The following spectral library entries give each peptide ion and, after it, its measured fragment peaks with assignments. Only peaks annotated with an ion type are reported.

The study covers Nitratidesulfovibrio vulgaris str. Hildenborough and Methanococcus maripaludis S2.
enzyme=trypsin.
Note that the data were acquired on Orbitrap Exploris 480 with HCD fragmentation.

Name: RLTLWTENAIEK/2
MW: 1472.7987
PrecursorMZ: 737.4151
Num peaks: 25
102.055 13 E immonium
129.102 36 y1-H2O
130.087 22 y1-NH3
147.113 39 y1
159.092 15 W immonium
258.145 51 y2-H2O
276.156 53 y2
389.242 19 y3
441.746 11 b7-H2O++
460.278 9 y4
484.325 12 b4
507.775 22 b8++
543.290 73 b9++
574.321 10 y5
670.411 23 b5
728.404 29 p-H2O++
728.896 39 p-NH3++
771.453 18 b6
900.499 36 b7
1014.542 30 b8
1057.578 21 a9
1085.575 100 b9
1198.663 82 b10
1299.701 10 y11-H2O
1327.700 46 b11
Assignment confidence: probable

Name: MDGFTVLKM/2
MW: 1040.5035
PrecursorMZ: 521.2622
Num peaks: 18
104.053 100 M immonium
120.081 35 F immonium
150.059 9 y1
201.124 7 int TV
219.080 26 a2
242.187 24 int LK
247.075 39 b2
278.154 44 y2
288.136 8 int GFT-H2O
304.096 17 b3
306.146 9 int GFT
391.238 22 y3
405.214 11 int GFTV
421.172 7 int DGFT
490.312 14 y4
591.353 26 y5
795.446 40 y7
910.472 51 y8
Assignment confidence: confident

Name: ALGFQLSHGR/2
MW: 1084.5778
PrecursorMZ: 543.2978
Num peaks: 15
120.081 21 F immonium
157.134 72 a2
185.129 36 b2
232.141 11 y2
242.150 26 b3
369.200 14 y3
414.216 13 y7-NH3++
451.236 42 y8++
456.232 56 y4
507.779 19 y9++
569.316 65 y5
680.345 15 y6-NH3
697.375 72 y6
844.449 18 y7
901.468 100 y8
Assignment confidence: confident